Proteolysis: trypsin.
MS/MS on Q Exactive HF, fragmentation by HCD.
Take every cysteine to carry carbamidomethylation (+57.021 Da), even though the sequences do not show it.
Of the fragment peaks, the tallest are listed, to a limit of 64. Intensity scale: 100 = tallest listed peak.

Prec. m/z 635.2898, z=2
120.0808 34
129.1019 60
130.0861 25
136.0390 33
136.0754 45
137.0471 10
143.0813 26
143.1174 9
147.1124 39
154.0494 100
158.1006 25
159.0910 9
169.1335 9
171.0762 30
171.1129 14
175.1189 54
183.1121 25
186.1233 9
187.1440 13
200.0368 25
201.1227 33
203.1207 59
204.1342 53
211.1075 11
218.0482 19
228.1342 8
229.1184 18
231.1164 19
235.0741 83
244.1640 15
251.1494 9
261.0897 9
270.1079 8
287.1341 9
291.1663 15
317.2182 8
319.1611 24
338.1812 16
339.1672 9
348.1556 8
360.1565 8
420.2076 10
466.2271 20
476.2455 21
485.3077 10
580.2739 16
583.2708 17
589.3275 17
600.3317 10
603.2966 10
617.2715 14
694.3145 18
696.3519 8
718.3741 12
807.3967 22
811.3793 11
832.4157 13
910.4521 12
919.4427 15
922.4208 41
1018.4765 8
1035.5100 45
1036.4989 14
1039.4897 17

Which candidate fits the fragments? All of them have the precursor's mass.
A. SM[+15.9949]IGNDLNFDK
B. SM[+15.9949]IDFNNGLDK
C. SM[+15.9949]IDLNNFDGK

C = SM[+15.9949]IDLNNFDGK.

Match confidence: very high, 99%
Matched peaks:
m/z 120.08: imm(F)
m/z 129.10: y1-H2O
m/z 130.09: y1-NH3
m/z 147.11: y1
m/z 171.08: b2-CH4SO
m/z 186.12: y2-H2O
m/z 204.13: y2
m/z 235.07: b2
m/z 319.16: y3
m/z 348.16: b3
m/z 466.23: y4
m/z 580.27: y5
m/z 694.31: y6
m/z 807.40: y7
m/z 922.42: y8
m/z 1018.48: y9-NH3
m/z 1035.51: y9